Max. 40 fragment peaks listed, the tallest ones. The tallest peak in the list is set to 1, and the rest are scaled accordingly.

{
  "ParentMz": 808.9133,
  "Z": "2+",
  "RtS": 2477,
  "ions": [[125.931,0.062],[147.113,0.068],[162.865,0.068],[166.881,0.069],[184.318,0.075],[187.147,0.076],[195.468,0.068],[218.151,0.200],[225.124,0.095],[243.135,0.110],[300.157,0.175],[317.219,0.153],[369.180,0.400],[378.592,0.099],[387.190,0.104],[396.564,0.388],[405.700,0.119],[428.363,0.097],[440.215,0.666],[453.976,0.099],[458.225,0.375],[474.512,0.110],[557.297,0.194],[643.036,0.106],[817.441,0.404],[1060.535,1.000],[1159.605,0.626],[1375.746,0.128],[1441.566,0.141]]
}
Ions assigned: 147.113 is y1, 218.151 is y2, 317.219 is y3, 817.441 is y8, 1060.535 is y10, 1159.605 is y11, 243.135 is b2, 300.157 is b3, 387.190 is b4, 458.225 is b5, 557.297 is b6, 225.124 is b2-H2O, 369.180 is b4-H2O, 440.215 is b5-H2O
Sequence: [+42.0106]-SIGSAVDQGNESIVAK
Assignment confidence: almost certain, 99%
Other possibilities: none
PTMs: acetylation on the N-terminus
Monoisotopic mass: 1615.8053 Da
Matched intensity: 73%
Bond coverage: 9 of 15
Species: Homo sapiens
Residues whose order the peaks leave open: S1-I2, D7-Q8, G9-I13

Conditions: Derived from Homo sapiens. The proteins underwent trypsin digestion. Fragmented by HCD.